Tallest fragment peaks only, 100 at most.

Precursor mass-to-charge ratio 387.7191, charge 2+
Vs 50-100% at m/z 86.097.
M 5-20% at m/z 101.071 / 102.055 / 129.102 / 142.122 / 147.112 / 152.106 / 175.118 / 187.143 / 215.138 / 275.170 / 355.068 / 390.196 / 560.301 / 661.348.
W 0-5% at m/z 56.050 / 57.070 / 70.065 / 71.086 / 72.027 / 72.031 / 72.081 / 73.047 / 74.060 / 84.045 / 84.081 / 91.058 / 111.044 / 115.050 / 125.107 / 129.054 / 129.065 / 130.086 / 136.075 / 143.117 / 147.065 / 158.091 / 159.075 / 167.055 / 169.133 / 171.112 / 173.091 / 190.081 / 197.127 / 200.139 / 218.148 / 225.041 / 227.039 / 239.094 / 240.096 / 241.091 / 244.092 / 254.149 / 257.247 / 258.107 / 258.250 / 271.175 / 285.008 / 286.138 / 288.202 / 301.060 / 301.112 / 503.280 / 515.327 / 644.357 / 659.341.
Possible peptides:
  LTGIDGAK (secure, 99%)
Elemental formula: C33H59N9O12
Monoisotopic mass: 773.4283 Da
Precursor mass error: -6.0 ppm
Explained intensity: 66%
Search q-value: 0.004
From protein: 3-hydroxyacyl-[acyl-carrier-protein] dehydratase FabZ (fabZ, A0A0K2GGH0)
Neutral mass: 773.424 Da
Cleavage: one end was not made by the enzyme
Stretches of unproven order: none
Identified fragments:
* 74.060 = imm. T
* 84.081 = imm. K-NH3
* 86.097 = imm. L/I
* 101.071 = int(GA-CO)
* 129.065 = int(GA)
* 129.102 = y1-H2O
* 130.086 = y1-NH3
* 143.117 = int(GI-CO)
* 147.112 = y1
* 159.075 = int(TG)
* 171.112 = int(GI)
* 187.143 = a2
* 197.127 = b2-H2O
* 200.139 = y2-H2O
* 215.138 = b2
* 218.148 = y2
* 244.092 = int(DGA)
* 254.149 = b3-H2O
* 275.170 = y3
* 286.138 = int(GID)
* 390.196 = y4
* 503.280 = y5
* 560.301 = y6
* 661.348 = y7

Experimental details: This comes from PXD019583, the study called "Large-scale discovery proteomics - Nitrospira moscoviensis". Material from Nitrospira moscoviensis was analysed. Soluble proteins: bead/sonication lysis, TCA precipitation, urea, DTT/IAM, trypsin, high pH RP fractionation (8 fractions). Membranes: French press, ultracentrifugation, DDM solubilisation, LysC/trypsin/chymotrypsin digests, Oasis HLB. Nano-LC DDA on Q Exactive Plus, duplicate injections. Proteins were cut into peptides with trypsin.